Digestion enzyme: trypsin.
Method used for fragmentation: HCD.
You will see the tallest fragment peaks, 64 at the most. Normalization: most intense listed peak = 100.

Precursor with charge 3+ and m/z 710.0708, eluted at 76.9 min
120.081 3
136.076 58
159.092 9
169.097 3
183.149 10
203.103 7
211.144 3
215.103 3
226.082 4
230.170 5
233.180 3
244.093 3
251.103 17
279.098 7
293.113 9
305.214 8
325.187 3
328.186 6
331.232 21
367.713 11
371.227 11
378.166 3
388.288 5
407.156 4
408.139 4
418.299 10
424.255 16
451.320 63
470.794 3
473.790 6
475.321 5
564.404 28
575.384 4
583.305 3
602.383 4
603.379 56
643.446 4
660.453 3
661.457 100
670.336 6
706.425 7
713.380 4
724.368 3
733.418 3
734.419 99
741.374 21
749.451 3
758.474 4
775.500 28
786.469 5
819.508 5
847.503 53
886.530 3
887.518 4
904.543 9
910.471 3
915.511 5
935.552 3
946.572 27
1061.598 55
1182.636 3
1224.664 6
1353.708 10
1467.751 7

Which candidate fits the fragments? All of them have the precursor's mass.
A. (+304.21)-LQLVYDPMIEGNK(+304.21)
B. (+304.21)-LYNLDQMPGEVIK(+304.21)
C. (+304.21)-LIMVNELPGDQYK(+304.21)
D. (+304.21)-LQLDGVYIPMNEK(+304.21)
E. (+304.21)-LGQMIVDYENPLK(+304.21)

Selected: E, (+304.21)-LGQMIVDYENPLK(+304.21). Matched b and y ions: 2 for A, 6 for B, 2 for C, 2 for D and 17 for E.

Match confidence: 99%
Assigned peaks: imm. Y 136.076; internal-PL-CO 183.149; internal-PL 211.144; internal-VD 215.103; internal-EN-H2O 226.082; internal-EN 244.093; internal-DY-CO 251.103; internal-DY 279.098; internal-YE 293.113; tag ion 305.214; internal-NPL 325.187; internal-IVD 328.186; y(3)++ 331.232; internal-VDY 378.166; internal-YEN 407.156; internal-DYE 408.139; b(1)+ 418.299; y(1)+ 451.320; b(2)+ 475.321; y(2)+ 564.404; a(3)+ 575.384; y(7)-NH3++ 583.305; b(3)+ 603.379; y(3)-H2O+ 643.446; y(3)+ 661.457; a(4)+ 706.425; b(4)+ 734.419; y(4)-NH3+ 758.474; y(4)+ 775.500; a(5)+ 819.508; b(5)+ 847.503; y(5)-H2O+ 886.530; y(5)-NH3+ 887.518; y(5)+ 904.543; b(6)+ 946.572; b(7)+ 1061.598; y(7)+ 1182.636; b(8)+ 1224.664; b(9)+ 1353.708; b(10)+ 1467.751